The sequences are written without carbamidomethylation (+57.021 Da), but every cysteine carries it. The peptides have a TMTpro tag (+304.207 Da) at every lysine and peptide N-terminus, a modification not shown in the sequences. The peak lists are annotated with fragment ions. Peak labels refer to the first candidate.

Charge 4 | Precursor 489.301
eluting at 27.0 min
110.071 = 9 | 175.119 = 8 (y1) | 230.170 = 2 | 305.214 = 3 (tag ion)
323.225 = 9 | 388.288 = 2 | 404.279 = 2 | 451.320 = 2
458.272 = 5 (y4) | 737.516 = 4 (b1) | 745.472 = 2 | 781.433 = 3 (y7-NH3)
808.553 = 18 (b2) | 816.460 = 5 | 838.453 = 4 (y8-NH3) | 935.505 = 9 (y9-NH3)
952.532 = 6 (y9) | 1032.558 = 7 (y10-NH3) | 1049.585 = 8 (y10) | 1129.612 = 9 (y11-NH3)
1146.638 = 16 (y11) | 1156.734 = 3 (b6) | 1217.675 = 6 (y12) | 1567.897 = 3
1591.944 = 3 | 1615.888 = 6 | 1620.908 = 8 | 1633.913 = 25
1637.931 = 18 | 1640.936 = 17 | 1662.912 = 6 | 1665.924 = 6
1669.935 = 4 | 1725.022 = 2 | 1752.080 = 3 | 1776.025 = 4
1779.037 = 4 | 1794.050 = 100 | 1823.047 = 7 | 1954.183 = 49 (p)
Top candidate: KAPPPGPSRPSVR
Confidence: 99%
Competing matches: nothing close
Mods: only the fixed ones | Formula: C75[13C]14H150N22[15N]4O22 | Matched intensity: 39% | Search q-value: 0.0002 | Observed mass: 1953.175 Da | Order not fixed by the main ion series: P5-G6, P7-R9, P10-V12

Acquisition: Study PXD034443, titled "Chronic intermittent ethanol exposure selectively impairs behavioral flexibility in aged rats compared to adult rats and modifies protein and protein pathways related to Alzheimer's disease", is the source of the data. The sample analysed here came from Rattus norvegicus. Experimental condition: material: hippocampus; time: aged (70 weeks old at start); tmt mix: ethanol gavage and water gavage rats; fraction: 16. Enzymatic digestion was performed using trypsin. Acquisition instrument: Q Exactive HF.